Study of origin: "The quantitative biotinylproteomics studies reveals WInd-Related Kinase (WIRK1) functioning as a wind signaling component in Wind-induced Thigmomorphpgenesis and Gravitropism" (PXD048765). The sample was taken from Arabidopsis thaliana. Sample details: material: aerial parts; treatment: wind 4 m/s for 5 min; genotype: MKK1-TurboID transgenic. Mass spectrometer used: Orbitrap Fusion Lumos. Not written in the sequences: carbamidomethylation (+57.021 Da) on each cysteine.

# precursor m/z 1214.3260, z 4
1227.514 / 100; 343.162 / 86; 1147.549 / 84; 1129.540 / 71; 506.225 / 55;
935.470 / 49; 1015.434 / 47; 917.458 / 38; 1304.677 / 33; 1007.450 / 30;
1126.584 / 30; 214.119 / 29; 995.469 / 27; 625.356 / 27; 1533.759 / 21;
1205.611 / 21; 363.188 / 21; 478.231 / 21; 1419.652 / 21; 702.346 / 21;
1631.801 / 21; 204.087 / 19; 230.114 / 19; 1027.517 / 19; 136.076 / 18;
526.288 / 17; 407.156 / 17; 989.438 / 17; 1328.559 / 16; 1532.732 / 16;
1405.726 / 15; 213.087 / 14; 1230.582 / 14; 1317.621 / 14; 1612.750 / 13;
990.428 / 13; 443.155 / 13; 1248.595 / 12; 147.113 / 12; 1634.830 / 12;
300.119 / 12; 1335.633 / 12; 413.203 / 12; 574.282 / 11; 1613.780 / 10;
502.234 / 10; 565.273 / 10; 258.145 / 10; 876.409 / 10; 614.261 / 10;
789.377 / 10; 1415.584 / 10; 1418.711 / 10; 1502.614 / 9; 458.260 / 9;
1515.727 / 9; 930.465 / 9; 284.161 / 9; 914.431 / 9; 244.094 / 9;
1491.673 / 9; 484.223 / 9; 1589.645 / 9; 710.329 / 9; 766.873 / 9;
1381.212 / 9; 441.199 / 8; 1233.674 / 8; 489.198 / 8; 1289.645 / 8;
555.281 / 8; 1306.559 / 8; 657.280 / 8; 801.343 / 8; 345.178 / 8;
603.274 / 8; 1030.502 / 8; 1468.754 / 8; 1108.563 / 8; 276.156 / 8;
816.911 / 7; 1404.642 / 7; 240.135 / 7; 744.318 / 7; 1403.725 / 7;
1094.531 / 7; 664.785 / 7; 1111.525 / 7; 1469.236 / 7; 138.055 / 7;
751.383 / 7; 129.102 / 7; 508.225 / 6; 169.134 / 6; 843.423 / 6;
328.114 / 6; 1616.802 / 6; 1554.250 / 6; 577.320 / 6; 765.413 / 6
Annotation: y1 +K at 147.113, y2 +E at 276.156, y3 +S at 363.188, y5 +TL at 577.320, y7 +SS at 751.383, y9 +PS[Phospho] at 1015.434, y9(2+) at 508.225, y11 +PD at 1227.514, y11(2+) at 614.261, y12 +T at 1328.559, y12(2+) at 664.785, y13 +S at 1415.584, y14 +S at 1502.614, b2 +VN at 214.119, b3 +E at 343.162, b4 +Y at 506.225, b5 +P at 603.274, b6 +V at 702.346, b7 +S at 789.377, b8 +S at 876.409, b9 +M at 1007.450, b12 +PSD at 1306.559, b13 +L at 1419.652, b14 +I at 1532.732, b15 +V at 1631.801, b26(2+) at 1418.711, y1-H2O at 129.102, y2-H2O at 258.145, y3-H2O at 345.178, y4-H2O at 458.260, y9-H3PO4 at 917.458, y11-H3PO4 at 1129.540, y11-H3PO4(2+) at 565.273, y12-H3PO4 at 1230.582, y13-H3PO4 at 1317.621, y14-H3PO4 at 1404.642, y15-H3PO4 at 1491.673, b4-NH3 at 489.198, b9-H2O at 989.438, b9-NH3 at 990.428, b15-H2O at 1613.780, a4 at 478.231, internal PD at 213.087, internal TQ at 230.114, internal NE at 244.094, internal PVS at 284.161, internal PSD at 300.119, internal PDD at 328.114, internal NEY at 407.156, internal PSDL at 413.203, internal PDDL at 441.199, internal PVSSM at 502.234, internal PSDLI at 526.288, internal PKEEA at 555.281, internal PSDLIV at 625.356, imm Y at 136.076, b14 13C at 1533.759
Leading candidate: VNEYPVSSMPSDLIVPDDLPKEEAPIVTQTSSSTPDPS[Phospho]SSTLSEK
Confidence in the match: 0.35
Close rivals: VNEYPVSSMPSDLIVPDDLPKEEAPIVTQTSSSTPDPSSSTLS[Phospho]EK, probability 0.30; VNEYPVSSMPSDLIVPDDLPKEEAPIVTQTSSSTPDPSSS[Phospho]TLSEK, probability 0.25
Positional isomers that this scan does not fully resolve.
From protein: RAF-like serine/threonine-protein kinase 24 (RAF24, O64768); Position in protein: 506-550; Protein's organism: Arabidopsis thaliana